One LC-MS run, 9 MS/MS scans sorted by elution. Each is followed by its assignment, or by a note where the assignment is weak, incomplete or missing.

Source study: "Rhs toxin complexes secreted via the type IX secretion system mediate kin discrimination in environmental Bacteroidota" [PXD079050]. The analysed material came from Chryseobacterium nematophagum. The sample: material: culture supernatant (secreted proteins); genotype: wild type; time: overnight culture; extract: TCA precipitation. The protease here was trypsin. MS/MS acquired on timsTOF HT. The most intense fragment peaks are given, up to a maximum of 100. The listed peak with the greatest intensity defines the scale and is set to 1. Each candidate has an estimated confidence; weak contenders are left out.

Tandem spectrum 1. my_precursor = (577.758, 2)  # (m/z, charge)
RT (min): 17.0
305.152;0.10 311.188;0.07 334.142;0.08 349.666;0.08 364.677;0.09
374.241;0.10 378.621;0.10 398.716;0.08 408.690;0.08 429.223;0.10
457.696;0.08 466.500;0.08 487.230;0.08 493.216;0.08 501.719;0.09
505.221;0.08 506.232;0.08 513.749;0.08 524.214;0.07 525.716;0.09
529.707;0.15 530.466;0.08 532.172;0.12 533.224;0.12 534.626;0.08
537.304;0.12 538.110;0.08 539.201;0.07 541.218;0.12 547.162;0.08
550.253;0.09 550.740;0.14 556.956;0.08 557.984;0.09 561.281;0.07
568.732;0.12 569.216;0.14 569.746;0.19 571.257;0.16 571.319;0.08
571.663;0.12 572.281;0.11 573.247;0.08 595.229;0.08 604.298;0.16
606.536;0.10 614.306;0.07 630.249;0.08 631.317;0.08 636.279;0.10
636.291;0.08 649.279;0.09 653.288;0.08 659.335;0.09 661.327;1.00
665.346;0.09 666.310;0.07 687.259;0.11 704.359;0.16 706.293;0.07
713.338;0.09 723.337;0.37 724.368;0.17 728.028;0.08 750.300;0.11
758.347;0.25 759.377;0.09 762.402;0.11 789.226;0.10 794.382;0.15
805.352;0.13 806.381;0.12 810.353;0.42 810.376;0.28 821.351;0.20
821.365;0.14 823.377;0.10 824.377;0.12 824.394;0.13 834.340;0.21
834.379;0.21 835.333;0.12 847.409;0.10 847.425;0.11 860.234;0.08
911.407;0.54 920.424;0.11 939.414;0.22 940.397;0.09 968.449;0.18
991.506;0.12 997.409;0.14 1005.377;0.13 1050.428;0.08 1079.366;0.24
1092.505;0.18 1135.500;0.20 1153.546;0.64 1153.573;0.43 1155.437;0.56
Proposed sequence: N(deam)QTSSDM(ox)NIK
Assignment confidence: 25%
Other possibilities: NQ(deam)TSSDM(ox)NIK - 25%; NQTSSDM(ox)NIK as its M+1 isotope - 5%
Precursor neutral mass: 1153.501 Da
Explained peaks for the first candidate:
| m/z | ion |
|---|---|
| 374.241 | y3 |
| 636.291 | y5 |
| 659.335 | y6-64 |
| 723.337 | y6 |
| 810.376 | y7 |
| 911.407 | y8 |

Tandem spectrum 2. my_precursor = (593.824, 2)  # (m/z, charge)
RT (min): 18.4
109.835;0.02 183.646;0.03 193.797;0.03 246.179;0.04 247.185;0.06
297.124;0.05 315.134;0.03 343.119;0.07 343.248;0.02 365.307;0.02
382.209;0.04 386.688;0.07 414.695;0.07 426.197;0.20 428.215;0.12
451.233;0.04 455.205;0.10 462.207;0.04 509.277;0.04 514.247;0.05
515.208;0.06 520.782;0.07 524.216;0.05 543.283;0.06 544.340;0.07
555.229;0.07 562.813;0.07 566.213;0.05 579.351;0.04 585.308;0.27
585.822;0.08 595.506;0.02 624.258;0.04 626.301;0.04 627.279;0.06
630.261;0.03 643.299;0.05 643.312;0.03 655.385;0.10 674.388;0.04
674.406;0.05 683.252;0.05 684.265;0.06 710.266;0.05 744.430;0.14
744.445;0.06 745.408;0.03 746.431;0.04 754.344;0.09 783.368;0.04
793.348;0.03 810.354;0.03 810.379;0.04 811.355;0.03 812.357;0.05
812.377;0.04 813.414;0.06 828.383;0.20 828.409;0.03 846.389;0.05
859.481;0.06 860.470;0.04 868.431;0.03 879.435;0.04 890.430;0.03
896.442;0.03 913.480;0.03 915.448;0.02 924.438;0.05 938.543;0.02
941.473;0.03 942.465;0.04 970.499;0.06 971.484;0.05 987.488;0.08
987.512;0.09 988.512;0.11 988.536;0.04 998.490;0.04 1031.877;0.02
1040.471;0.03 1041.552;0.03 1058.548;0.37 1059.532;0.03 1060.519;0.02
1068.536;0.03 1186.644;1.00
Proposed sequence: KAENAQ(deam)QGIVK
Assignment confidence: 90%
Cleavages seen: 7 of 10
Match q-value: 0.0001
Protein: Beta-glucosidase (D1632_13005, A0A3M7L715)
Precursor neutral mass: 1185.633 Da
Stretches of unproven order: E3-N4, A5-Q6, Q7-G8
Explained peaks:
| m/z | ion |
|---|---|
| 246.179 | y2 |
| 414.695 | b8^2 |
| 426.197 | b4-17 |
| 428.215 | int. Q(deam)QGI |
| 520.782 | b10^2 |
| 544.340 | y5 |
| 585.308 | parent-17^2 |
| 643.299 | b6 |
| 744.430 | y7 |
| 754.344 | b7-17 |
| 810.379 | b8-18 |
| 811.355 | b8-17 |
| 828.383 | b8 |
| 924.438 | b9-17 |
| 941.473 | b9 |
| 970.499 | y9-17 |
| 987.512 | y9 |
| 1058.548 | y10 |
| 1186.644 | parent |

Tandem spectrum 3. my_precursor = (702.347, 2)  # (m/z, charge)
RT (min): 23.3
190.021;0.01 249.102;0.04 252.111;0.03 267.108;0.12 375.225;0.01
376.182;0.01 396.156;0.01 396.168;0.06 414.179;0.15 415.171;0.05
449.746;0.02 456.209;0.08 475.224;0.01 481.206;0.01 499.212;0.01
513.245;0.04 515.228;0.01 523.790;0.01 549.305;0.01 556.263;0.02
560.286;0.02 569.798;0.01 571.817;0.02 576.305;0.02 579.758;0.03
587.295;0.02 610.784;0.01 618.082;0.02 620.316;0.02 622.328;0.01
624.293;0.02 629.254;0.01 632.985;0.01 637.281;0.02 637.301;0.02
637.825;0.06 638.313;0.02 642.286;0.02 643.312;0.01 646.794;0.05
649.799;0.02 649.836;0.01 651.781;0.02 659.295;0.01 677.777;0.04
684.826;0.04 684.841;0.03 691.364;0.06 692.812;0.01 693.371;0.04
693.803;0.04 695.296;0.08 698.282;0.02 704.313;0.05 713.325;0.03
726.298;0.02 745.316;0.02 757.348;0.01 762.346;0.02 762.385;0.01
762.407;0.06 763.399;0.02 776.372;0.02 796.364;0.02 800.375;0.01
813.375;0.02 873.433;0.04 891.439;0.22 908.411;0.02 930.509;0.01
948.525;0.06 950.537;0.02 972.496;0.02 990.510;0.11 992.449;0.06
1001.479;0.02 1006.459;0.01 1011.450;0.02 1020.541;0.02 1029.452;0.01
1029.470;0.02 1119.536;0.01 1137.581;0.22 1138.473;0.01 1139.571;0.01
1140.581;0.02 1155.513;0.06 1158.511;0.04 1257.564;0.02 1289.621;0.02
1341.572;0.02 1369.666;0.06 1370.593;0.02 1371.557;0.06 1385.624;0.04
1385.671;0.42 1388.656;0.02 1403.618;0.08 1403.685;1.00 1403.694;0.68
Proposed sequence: EHFVEATNTEVK
Assignment confidence: 75%
Precursor neutral mass: 1402.679 Da
Explained peaks:
| m/z | ion |
|---|---|
| 249.102 | b2-18 |
| 267.108 | b2 |
| 375.225 | y3 |
| 396.168 | b3-18 |
| 414.179 | b3 |
| 513.245 | b4 |
| 515.228 | b9^2 |
| 560.286 | y10-18^2 |
| 579.758 | b10^2 |
| 637.825 | y11^2 |
| 642.286 | b5 |
| 691.364 | y6 |
| 713.325 | b6 |
| 762.407 | y7 |
| 796.364 | b7-18 |
| 873.433 | y8-18 |
| 891.439 | y8 |
| 972.496 | y9-18 |
| 990.510 | y9 |
| 1011.450 | b9-18 |
| 1029.470 | b9 |
| 1137.581 | y10 |
| 1158.511 | b10 |
| 1257.564 | b11 |
| 1403.685 | parent |

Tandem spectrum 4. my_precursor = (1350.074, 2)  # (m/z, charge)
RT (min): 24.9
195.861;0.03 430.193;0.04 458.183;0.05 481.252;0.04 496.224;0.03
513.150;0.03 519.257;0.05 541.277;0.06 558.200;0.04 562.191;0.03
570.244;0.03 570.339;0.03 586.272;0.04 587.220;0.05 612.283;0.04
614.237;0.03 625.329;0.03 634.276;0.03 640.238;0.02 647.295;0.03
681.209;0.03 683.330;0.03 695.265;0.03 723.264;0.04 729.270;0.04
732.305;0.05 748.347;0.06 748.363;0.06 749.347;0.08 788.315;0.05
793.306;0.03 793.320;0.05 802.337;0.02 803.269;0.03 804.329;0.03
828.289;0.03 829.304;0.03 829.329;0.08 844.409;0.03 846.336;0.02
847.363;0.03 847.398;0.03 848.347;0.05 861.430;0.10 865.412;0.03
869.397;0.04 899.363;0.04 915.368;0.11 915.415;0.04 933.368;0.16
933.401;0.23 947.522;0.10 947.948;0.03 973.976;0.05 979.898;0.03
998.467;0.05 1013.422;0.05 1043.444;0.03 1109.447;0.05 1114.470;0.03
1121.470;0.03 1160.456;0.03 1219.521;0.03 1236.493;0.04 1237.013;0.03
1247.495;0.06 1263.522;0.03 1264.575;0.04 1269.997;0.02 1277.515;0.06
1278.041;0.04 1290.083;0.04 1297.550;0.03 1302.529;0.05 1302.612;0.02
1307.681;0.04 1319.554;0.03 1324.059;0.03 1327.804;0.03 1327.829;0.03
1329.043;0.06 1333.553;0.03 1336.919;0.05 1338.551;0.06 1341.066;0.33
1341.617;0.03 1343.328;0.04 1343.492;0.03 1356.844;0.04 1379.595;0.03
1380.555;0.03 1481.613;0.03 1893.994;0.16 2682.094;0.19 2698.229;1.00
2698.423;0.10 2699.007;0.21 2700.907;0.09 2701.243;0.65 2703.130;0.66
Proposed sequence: INNN(deam)SSGSASPSTTN(deam)C(cam)EDITENQEK
Assignment confidence: 20%
Other possibilities: INN(deam)NSSGSASPSTTN(deam)C(cam)EDITENQEK - 15%; IN(deam)NNSSGSASPSTTN(deam)C(cam)EDITENQEK - 10%; INN(deam)N(deam)SSGSASPSTTNC(cam)EDITENQEK - 10%
Precursor neutral mass: 2698.133 Da
Explained peaks for the first candidate:
| m/z | ion |
|---|---|
| 614.237 | b6-17 |
| 647.295 | y5 |
| 732.305 | y12-18^2 |
| 748.347 | y6 |
| 829.329 | b9-17 |
| 844.409 | y7-17 |
| 861.430 | y7 |
| 915.368 | b10-18 |
| 933.401 | b10 |
| 1013.422 | b11-17 |
| 1236.493 | y23^2 |
| 1302.529 | b14-17 |
| 1319.554 | b14 |
| 1341.066 | parent-18^2 |
| 1380.555 | y11 |
| 1481.613 | y12 |

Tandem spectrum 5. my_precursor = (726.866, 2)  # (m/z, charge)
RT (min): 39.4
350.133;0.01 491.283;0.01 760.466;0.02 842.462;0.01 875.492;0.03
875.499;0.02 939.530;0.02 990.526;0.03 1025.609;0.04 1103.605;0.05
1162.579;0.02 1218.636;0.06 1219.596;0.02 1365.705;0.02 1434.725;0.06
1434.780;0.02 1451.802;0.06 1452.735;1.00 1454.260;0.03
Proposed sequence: SFDIDDRISLGSK
Assignment confidence: 99%
Cleavages seen: 9 of 12
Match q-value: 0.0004
Precursor neutral mass: 1451.717 Da
Cleavage: one end was not made by the enzyme
Stretches of unproven order: R7-I8, S9-L10, S12-K13
Explained peaks:
| m/z | ion |
|---|---|
| 350.133 | b3 |
| 491.283 | y5 |
| 760.466 | y7 |
| 875.492 | y8 |
| 990.526 | y9 |
| 1103.605 | y10 |
| 1162.579 | b10 |
| 1218.636 | y11 |
| 1219.596 | b11 |
| 1365.705 | y12 |
| 1452.735 | parent |

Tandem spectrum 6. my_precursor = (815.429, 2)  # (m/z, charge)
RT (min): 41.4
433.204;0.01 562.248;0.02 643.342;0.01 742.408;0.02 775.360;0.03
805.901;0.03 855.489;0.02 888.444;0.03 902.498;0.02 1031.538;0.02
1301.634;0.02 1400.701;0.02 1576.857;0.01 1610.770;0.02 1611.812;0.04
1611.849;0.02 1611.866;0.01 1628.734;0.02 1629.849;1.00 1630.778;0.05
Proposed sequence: TKVEGQVINVEGNDK
Assignment confidence: 90%
Cleavages seen: 7 of 14
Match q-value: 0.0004
Precursor neutral mass: 1628.843 Da
Cleavage: one end was not made by the enzyme
Stretches of unproven order: T1-K2, E4-Q6, N9-V10, G12-K15
Explained peaks:
| m/z | ion |
|---|---|
| 433.204 | y4 |
| 562.248 | y5 |
| 643.342 | b6 |
| 742.408 | b7 |
| 775.360 | y7 |
| 855.489 | b8 |
| 888.444 | y8 |
| 1301.634 | y12 |
| 1400.701 | y13 |
| 1629.849 | parent |

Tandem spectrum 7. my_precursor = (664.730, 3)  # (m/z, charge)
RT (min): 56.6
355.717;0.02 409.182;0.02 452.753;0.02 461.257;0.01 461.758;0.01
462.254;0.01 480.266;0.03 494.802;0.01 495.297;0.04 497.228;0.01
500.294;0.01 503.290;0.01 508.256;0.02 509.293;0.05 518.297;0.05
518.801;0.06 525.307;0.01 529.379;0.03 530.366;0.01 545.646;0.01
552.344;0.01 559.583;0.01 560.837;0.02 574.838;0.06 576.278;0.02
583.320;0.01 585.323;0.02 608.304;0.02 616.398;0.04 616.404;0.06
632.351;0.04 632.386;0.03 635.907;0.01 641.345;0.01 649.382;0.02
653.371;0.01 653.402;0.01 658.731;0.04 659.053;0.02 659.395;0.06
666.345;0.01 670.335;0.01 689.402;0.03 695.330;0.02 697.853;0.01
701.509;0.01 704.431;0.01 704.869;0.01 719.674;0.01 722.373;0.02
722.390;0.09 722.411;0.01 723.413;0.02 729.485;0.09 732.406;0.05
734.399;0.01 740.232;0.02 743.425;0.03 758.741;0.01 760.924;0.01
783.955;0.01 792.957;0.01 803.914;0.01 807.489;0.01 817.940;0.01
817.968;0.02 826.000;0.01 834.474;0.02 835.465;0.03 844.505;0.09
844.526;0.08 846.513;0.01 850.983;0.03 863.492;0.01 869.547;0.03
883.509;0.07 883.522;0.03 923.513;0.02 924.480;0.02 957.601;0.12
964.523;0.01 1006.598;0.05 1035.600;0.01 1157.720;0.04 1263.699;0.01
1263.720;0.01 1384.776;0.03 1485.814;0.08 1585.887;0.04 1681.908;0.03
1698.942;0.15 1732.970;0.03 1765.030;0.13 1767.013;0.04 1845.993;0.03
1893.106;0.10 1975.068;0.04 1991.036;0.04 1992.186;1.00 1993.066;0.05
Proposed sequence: VKDIQ(deam)HISILDLSGIVIK
Assignment confidence: 95%
Cleavages seen: 13 of 17
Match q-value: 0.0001
Precursor neutral mass: 1991.168 Da
Stretches of unproven order: D3-Q5, I15-V16, I17-K18
Explained peaks:
| m/z | ion |
|---|---|
| 452.753 | b8-18^2 |
| 461.758 | b8^2 |
| 509.293 | b9-18^2 |
| 518.297 | b9^2 |
| 518.801 | b9^2 iso1 |
| 529.379 | y5 |
| 574.838 | b10^2 |
| 585.323 | b5 |
| 616.404 | y6 |
| 632.351 | b11^2 |
| 635.907 | y12^2 |
| 658.731 | parent-18^3 |
| 659.053 | parent-17^3 |
| 704.431 | y13^2 |
| 722.390 | b6 |
| 723.413 | b13-18^2 |
| 729.485 | y7 |
| 732.406 | b13^2 |
| 760.924 | b14^2 |
| 835.465 | b7 |
| 844.505 | y8 |
| 957.601 | y9 |
| 1035.600 | b9 |
| 1157.720 | y11 |
| 1263.699 | b11 |
| 1732.970 | b16 |
| 1765.030 | y16 |
| 1893.106 | y17 |
| 1992.186 | parent |

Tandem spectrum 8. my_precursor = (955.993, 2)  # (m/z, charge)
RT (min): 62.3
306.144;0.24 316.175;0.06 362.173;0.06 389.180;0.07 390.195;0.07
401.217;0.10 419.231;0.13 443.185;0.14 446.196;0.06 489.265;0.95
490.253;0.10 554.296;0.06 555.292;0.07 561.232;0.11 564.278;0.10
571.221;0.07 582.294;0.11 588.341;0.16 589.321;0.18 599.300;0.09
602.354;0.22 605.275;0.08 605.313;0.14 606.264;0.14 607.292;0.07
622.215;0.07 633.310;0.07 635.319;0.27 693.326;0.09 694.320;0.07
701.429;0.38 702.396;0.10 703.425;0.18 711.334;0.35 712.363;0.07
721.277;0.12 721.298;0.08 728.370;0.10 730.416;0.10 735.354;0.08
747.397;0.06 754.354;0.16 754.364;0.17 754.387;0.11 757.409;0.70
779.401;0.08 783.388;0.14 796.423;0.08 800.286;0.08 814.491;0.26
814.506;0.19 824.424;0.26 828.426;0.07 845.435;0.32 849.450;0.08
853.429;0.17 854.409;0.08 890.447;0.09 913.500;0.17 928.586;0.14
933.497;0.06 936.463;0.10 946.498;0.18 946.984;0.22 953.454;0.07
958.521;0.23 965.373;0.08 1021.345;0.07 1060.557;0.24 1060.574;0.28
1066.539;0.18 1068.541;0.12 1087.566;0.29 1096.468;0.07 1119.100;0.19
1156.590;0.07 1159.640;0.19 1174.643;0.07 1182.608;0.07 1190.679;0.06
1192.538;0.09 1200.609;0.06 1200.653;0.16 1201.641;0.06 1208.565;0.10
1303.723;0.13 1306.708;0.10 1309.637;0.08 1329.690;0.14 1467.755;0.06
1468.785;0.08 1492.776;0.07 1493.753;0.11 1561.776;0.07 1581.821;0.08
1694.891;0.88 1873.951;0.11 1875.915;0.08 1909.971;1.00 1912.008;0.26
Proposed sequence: AFSLYELELDQIKNDL
Assignment confidence: 99%
Cleavages seen: 11 of 15
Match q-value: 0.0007
Precursor neutral mass: 1909.971 Da
Cleavage: one end was not made by the enzyme
Stretches of unproven order: A1-S3, K13-D15
Explained peaks:
| m/z | ion |
|---|---|
| 306.144 | b3 |
| 401.217 | b4-18 |
| 419.231 | b4 |
| 489.265 | y4 |
| 554.296 | a5 |
| 564.278 | b5-18 |
| 582.294 | b5 |
| 602.354 | y5 |
| 693.326 | b6-18 |
| 711.334 | b6 |
| 730.416 | y6 |
| 796.423 | a7 |
| 824.424 | b7 |
| 828.426 | y7-17 |
| 845.435 | y7 |
| 890.447 | b15^2 |
| 946.984 | parent-18^2 |
| 953.454 | b8 |
| 958.521 | y8 |
| 1066.539 | b9 |
| 1087.566 | y9 |
| 1200.653 | y10 |
| 1309.637 | b11 |
| 1329.690 | y11 |
| 1492.776 | y12 |

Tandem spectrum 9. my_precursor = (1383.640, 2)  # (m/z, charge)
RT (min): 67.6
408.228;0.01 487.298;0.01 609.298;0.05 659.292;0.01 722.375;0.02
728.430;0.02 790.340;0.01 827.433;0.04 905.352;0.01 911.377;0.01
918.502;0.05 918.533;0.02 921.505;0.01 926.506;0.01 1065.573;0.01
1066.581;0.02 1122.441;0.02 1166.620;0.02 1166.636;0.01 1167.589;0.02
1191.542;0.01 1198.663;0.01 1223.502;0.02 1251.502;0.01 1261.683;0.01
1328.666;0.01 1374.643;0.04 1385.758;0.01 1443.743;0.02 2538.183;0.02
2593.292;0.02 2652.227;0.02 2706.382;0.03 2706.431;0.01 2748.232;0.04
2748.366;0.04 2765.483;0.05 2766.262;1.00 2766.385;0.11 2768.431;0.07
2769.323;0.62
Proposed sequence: NN(deam)GVC(cam)IMDFAEANYTFPVINSNFK
Assignment confidence: 70%
Precursor neutral mass: 2765.265 Da
Explained peaks:
| m/z | ion |
|---|---|
| 408.228 | y3 |
| 609.298 | y5 |
| 659.292 | b6 |
| 722.375 | y6 |
| 905.352 | b8 |
| 918.502 | y8 |
| 1065.573 | y9 |
| 1166.620 | y10 |
| 1374.643 | parent-18^2 |
| 1443.743 | y12 |
| 2652.227 | y23 |
| 2766.262 | parent |